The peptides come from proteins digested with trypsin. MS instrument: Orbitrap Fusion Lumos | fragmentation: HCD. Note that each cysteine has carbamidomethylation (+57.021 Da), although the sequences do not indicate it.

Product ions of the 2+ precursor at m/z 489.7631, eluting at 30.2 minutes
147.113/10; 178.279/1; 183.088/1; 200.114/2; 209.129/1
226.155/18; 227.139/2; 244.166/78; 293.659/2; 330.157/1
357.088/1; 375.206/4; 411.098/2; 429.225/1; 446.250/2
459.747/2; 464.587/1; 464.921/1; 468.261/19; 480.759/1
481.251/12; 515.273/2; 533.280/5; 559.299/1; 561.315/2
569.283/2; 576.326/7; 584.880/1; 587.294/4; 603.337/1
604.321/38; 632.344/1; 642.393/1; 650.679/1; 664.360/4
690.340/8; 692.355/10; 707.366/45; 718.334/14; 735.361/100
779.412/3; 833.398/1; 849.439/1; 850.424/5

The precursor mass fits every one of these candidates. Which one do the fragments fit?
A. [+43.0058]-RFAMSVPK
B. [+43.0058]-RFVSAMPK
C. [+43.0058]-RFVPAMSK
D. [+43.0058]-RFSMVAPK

B

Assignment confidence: high, 90%
Fragment annotation:
- y1, 147.113
- y2, 244.166
- y3, 375.206
- y6, 632.344
- y7, 779.412
- b1, 200.114
- b3, 446.250
- b4, 533.280
- b5, 604.321
- b6, 735.361
- y2-18, 226.155
- y2-17, 227.139
- b2-17, 330.157
- b3-17, 429.225
- b4-18, 515.273
- b5-17, 587.294
- b5-18^2, 293.659
- b6-17, 718.334
- a5, 576.326
- a6, 707.366
- p-18^2, 480.759
- p-17^2, 481.251